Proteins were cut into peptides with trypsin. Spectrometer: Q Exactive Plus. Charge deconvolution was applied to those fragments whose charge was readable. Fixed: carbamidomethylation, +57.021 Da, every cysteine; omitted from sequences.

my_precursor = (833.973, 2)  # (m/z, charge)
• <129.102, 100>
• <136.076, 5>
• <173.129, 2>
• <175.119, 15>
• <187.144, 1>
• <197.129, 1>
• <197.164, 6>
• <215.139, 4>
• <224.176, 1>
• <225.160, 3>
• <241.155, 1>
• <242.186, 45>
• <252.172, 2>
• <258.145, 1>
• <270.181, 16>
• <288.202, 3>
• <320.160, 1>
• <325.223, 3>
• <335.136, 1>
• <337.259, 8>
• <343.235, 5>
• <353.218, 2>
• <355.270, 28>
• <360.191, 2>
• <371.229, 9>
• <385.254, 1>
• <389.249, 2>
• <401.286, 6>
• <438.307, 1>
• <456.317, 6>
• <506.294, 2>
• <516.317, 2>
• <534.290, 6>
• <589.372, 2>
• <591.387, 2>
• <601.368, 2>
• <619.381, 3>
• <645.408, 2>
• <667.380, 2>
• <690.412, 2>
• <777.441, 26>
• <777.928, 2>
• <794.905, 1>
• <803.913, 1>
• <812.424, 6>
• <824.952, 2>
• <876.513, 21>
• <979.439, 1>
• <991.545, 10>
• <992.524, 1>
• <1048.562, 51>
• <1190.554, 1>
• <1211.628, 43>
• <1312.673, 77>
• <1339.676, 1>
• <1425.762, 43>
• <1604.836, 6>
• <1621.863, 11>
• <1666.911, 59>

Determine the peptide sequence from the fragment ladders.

The precursor, m/z 833.973 with charge state 2+, has neutral mass 1665.931 Da.

y ladder, starting at 19.018 for water plus a proton, read from the C-terminus:
y1 175.119: +156.101 = R
y2 288.202: +113.083 = L/I
y3 389.249: +101.047 = T
y5 589.372: +200.123 = a mass that would fit L/I + S, or T + V
y6 690.412: +101.040 = T
y7 777.441: +87.029 = S
y8 876.513: +99.072 = V
y9 991.545: +115.032 = D
y10 1048.562: +57.017 = G
y11 1211.628: +163.066 = Y
y12 1312.673: +101.045 = T
y13 1425.762: +113.089 = L/I
From: last y ion; to: whole peptide (MH+); difference: 241.18 = a mass that would fit K + L/I

b series, N-terminal residue first, counted from a proton (1.007):
b2 242.186: +241.179 = a mass that would fit K + L/I
b3 355.270: +113.084 = L/I
b4 456.317: +101.047 = T
b5 619.381: +163.064 = Y

From these steps alone: [241.179]LTYGDVST[200.123]TLR. L = Leu or Ile.

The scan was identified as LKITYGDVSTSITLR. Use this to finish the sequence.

241.179: LK, 241.179 by calculation
200.123: SI, 200.116 by calculation
The whole peptide comes to 1665.930 Da, against 1665.931 measured.

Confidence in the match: 0.99
Peak labels:
m/z 136.076: immonium Y
m/z 175.119: y1
m/z 187.144: internal IT-CO
m/z 197.129: internal IT-H2O
m/z 215.139: internal IT
m/z 224.176: b2-H2O
m/z 225.160: b2-NH3
m/z 242.186: b2
m/z 288.202: y2
m/z 325.223: internal KIT-H2O
m/z 337.259: b3-H2O
m/z 343.235: internal KIT
m/z 355.270: b3
m/z 389.249: y3
m/z 438.307: b4-H2O
m/z 456.317: b4
m/z 506.294: internal KITY
m/z 589.372: y5
m/z 591.387: a5
m/z 601.368: b5-H2O
m/z 619.381: b5
m/z 690.412: y6
m/z 777.441: y7
m/z 876.513: y8
m/z 991.545: y9
m/z 1048.562: y10
m/z 1211.628: y11
m/z 1312.673: y12
m/z 1425.762: y13